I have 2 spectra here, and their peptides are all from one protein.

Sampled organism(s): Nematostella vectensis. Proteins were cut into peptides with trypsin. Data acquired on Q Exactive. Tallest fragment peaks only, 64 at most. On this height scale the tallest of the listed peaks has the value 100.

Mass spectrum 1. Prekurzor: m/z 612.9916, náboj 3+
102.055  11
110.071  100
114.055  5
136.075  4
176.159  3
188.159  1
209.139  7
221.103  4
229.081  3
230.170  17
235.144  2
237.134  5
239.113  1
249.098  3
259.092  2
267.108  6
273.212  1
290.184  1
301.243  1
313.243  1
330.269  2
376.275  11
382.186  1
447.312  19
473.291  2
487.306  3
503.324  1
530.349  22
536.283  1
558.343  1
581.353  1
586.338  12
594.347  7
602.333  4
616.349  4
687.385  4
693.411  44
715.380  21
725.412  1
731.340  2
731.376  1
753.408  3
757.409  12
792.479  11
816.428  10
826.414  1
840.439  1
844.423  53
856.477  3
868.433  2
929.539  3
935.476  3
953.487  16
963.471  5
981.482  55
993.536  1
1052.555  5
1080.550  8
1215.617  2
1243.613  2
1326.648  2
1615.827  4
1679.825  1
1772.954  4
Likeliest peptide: [+42.0106]-ADK[+229.1629]EEHVYM[+15.9949]AK[+229.1629]
How sure: confident, 99%
Explained peaks:
| m/z | ion |
|---|---|
| 102.055 | E immonium |
| 110.071 | H immonium |
| 114.055 | b1 |
| 136.075 | Y immonium |
| 209.139 | HV-CO internal |
| 229.081 | b2 |
| 230.170 | tag ion |
| 237.134 | HV internal |
| 239.113 | EH-CO internal |
| 249.098 | EH-H2O internal |
| 259.092 | EE internal |
| 267.108 | EH internal |
| 376.275 | y1 |
| 447.312 | y2 |
| 473.291 | DK[+229.1629] internal |
| 487.306 | K[+229.1629]E internal |
| 530.349 | y3-CH4SO |
| 558.343 | a3 |
| 586.338 | b3 |
| 594.347 | y3 |
| 602.333 | DK[+229.1629]E internal |
| 616.349 | K[+229.1629]EE internal |
| 687.385 | a4 |
| 693.411 | y4-CH4SO |
| 715.380 | b4 |
| 731.340 | b10++ |
| 731.376 | DK[+229.1629]EE internal |
| 753.408 | K[+229.1629]EEH internal |
| 757.409 | y4 |
| 792.479 | y5-CH4SO |
| 816.428 | a5 |
| 826.414 | b5-H2O |
| 844.423 | b5 |
| 856.477 | y5 |
| 929.539 | y6-CH4SO |
| 953.487 | a6 |
| 963.471 | b6-H2O |
| 981.482 | b6 |
| 993.536 | y6 |
| 1052.555 | a7 |
| 1080.550 | b7 |
| 1215.617 | a8 |
| 1243.613 | b8 |
| 1326.648 | b9-CH4SO |

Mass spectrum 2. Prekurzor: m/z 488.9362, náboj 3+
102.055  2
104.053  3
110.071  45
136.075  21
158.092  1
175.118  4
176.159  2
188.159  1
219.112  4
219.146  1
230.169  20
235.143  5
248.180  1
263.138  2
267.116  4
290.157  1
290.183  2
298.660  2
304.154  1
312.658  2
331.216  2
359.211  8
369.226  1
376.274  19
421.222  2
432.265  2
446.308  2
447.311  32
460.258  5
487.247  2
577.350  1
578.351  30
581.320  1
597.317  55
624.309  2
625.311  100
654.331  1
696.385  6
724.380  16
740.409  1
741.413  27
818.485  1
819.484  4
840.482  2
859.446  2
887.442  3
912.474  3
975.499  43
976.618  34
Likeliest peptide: [+229.1629]-EEHVYMAK[+229.1629]
How sure: confident, 99%
Explained peaks:
| m/z | ion |
|---|---|
| 102.055 | E immonium |
| 104.053 | M immonium |
| 110.071 | H immonium |
| 136.075 | Y immonium |
| 230.169 | tag ion |
| 235.143 | VY-CO internal |
| 263.138 | VY internal |
| 304.154 | b3-H2O++ |
| 331.216 | a1 |
| 359.211 | b1 |
| 376.274 | y1 |
| 447.311 | y2 |
| 460.258 | a2 |
| 578.351 | y3 |
| 597.317 | a3 |
| 625.311 | b3 |
| 696.385 | a4 |
| 724.380 | b4 |
| 741.413 | y4 |
| 840.482 | y5 |
| 859.446 | a5 |
| 887.442 | b5 |

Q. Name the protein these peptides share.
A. 14-3-3 domain-containing protein (NEMVEDRAFT_v1g104509, A7S4S2).

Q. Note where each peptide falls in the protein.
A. ADKEEHVYMAK (2-12), EEHVYMAK (5-12).

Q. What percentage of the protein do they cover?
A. covered=11; length=242 residues; coverage=5%